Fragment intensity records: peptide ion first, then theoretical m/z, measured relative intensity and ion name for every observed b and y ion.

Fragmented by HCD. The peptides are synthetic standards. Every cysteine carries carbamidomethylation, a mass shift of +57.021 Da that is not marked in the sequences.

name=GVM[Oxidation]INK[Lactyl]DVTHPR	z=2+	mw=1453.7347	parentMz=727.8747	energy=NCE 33
m/z|intensity [%]|Annotation
157.097|28|b2
175.119|15|y1
272.172|92|y2
304.133|83|b3
409.231|30|y3
417.217|4|b4
462.749|2|y7²⁺
510.278|32|y4
519.770|9|y8²⁺
531.260|2|b5
576.312|6|y9²⁺
609.347|35|y5
640.819|1|b11²⁺
649.830|13|y10²⁺
724.374|51|y6
731.376|4|b6
846.403|2|b7
924.490|47|y7
945.471|2|b8
1038.533|100|y8
1046.519|2|b9
1151.617|60|y9
1183.578|3|b10
1298.652|5|y10

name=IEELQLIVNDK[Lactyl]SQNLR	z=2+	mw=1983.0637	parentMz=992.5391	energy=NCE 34
m/z|intensity [%]|Annotation
175.119|33|y1
243.134|40|b2
288.203|6|y2
372.177|47|b3
485.261|14|b4
530.305|5|y4
613.319|18|b5
617.337|16|y5
726.403|16|b6
817.453|36|y6
932.480|18|y7
1046.522|67|y8
1145.591|100|y9
1258.675|69|y10
1371.759|49|y11
1499.818|24|y12
1612.902|6|y13

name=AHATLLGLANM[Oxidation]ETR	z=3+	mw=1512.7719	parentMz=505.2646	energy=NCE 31
m/z|intensity [%]|Annotation
175.119|32|y1
209.103|20|b2
276.167|29|y2
280.140|6|b3
304.182|3|b6²⁺
332.692|9|b7²⁺
333.647|8|y5²⁺
369.166|7|y6²⁺
405.209|36|y3
424.753|1|b9²⁺
425.708|4|y7²⁺
494.272|29|b5
552.245|25|y4
607.356|13|b6
664.378|100|b7
666.288|66|y5
737.325|62|y6
777.462|26|b8
848.499|2|b9
850.409|2|y7
907.430|11|y8

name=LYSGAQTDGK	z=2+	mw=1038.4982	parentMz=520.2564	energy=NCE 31
m/z|intensity [%]|Annotation
147.113|4|y1
204.134|14|y2
274.637|1|y5²⁺
277.155|22|b2
310.156|1|y6²⁺
319.161|7|y3
338.667|1|y7²⁺
364.187|3|b3
382.183|1|y8²⁺
420.209|13|y4
463.714|1|y9²⁺
548.267|6|y5
619.305|5|y6
620.304|1|b6
676.326|18|y7
763.358|100|y8
926.421|17|y9

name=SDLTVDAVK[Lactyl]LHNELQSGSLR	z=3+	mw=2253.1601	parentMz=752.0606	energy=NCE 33
m/z|intensity [%]|Annotation
175.119|25|y1
203.066|39|b2
288.203|7|y2
316.150|38|b3
375.235|3|y3
417.198|26|b4
432.257|14|y4
516.266|2|b5
519.289|25|y5
570.791|26|y10²⁺
627.333|12|y11²⁺
647.347|19|y6
727.392|45|y12²⁺
760.431|20|y7
776.926|26|y13²⁺
801.399|3|b8
812.444|32|y14²⁺
869.958|90|y15²⁺
889.474|22|y8
919.492|45|y16²⁺
970.016|37|y17²⁺
1003.517|68|y9
1026.558|8|y18²⁺
1140.576|100|y10
1253.660|59|y11
1453.776|24|y12
1552.844|3|y13

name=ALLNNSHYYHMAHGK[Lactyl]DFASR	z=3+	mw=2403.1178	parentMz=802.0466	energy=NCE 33
m/z|intensity [%]|Annotation
175.119|19|y1
185.128|64|b2
262.151|6|y2
298.213|11|b3
333.188|6|y3
412.255|3|b4
480.257|63|y4
495.244|38|y8²⁺
526.298|3|b5
530.762|12|y9²⁺
595.283|11|y5
596.282|23|y10²⁺
607.291|10|b10²⁺
664.812|26|y11²⁺
746.344|22|y12²⁺
776.859|3|b13²⁺
795.400|13|y6
827.875|31|y13²⁺
852.421|100|y7
896.405|32|y14²⁺
913.453|5|b8
939.921|37|y15²⁺
962.942|5|b16²⁺
989.480|67|y8
996.942|23|y16²⁺
1053.964|43|y17²⁺
1060.517|60|y9
1076.516|15|b9
1110.506|34|y18²⁺
1191.557|34|y10
1213.575|9|b10
1328.616|25|y11
1344.615|9|b11
1415.652|8|b12
1491.680|27|y12
1654.743|7|y13

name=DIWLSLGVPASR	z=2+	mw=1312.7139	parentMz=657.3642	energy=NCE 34
m/z|intensity [%]|Annotation
175.119|11|y1
229.118|12|b2
262.151|2|y2
333.188|1|y3
415.198|27|b3
430.241|42|y4
528.282|7|b4
529.309|11|y5
586.331|74|y6
615.314|2|b5
699.415|32|y7
785.419|2|b7
786.447|100|y8
899.531|39|y9
1085.610|14|y10
1139.609|1|b11